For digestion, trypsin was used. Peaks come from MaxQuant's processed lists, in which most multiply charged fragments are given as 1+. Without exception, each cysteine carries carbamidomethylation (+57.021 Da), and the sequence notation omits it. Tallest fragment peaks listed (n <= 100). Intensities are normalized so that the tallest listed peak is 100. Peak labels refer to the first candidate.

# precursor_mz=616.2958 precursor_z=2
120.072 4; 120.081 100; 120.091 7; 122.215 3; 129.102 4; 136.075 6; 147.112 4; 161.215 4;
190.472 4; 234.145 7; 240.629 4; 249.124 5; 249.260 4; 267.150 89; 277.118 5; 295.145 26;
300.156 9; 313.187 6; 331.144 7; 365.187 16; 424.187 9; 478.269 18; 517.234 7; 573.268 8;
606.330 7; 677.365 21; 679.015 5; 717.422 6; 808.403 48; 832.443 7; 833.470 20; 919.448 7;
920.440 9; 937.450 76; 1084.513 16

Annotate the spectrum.
y1 at 147.112, y2 at 234.145, y3 at 365.187, y4 at 478.269, y5 at 606.330, y6 at 677.365, y7 at 808.403, y8 at 937.450, y9 at 1084.513, b2 at 295.145, b3 at 424.187, y1-H2O at 129.102, y8-H2O at 919.448, a2 at 267.150, int(FE-CO) at 249.124, int(FE) at 277.118, int(AQL) at 313.187, int(MAQ) at 331.144, immonium F at 120.081

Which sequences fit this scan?
1. FFEMAQLMSK (confident)

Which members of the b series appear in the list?
b2 and b3.

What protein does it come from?
omega-amidase (LOC113493809, A0A7E5VHE9, Trichoplusia ni), residues 191 to 200.